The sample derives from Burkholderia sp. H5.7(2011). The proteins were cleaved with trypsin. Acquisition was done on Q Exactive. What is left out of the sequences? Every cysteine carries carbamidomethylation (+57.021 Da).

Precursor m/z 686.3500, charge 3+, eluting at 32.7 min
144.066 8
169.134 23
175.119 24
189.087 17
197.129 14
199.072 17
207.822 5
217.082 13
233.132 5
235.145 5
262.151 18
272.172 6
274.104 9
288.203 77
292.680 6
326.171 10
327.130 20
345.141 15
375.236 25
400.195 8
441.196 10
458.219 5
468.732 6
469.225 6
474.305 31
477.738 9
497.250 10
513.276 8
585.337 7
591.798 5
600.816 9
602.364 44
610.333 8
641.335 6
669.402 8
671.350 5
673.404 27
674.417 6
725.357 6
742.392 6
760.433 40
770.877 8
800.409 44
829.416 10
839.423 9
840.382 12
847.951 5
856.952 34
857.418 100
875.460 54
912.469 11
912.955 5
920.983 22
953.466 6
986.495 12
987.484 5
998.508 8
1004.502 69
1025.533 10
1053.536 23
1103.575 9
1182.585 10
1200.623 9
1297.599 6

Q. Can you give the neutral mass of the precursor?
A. Mass (neutral) 2056.028 Da, computed as (m/z − 1.00728) × 3.

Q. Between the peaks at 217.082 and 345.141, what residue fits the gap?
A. The residue mass of glutamine (Q) is 128.059, which matches the gap of 128.059.

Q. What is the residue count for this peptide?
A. Length: 19 residues.

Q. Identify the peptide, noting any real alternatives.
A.
1) DTQLGRGEPVEDSAQVISR, probability 0.99

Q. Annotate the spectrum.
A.
y1: 175.119
y2: 262.151
y3: 375.236
y4: 474.305
y5: 602.364
y6: 673.404
y7: 760.433
y8: 875.460
y9: 1004.502
y10: 1103.575
y11: 1200.623
y11++: 600.816
y15++: 800.409
y16++: 856.952
y17++: 920.983
b2: 217.082
b3: 345.141
b6: 671.350
b8: 857.418
b9++: 477.738
b10: 1053.536
b11: 1182.585
b11++: 591.798
b12: 1297.599
y5-NH3: 585.337
y5-H2O++: 292.680
y9-H2O: 986.495
y9-NH3: 987.484
y16-H2O++: 847.951
y17-NH3++: 912.469
b2-H2O: 199.072
b3-H2O: 327.130
b4-NH3: 441.196
b8-NH3: 840.382
b9-H2O++: 468.732
b9-NH3++: 469.225
a2: 189.087
a8: 829.416
a10: 1025.533
int. PV-CO: 169.134
int. PV: 197.129
int. DSA: 274.104
int. EPV: 326.171
int. GRGE: 400.195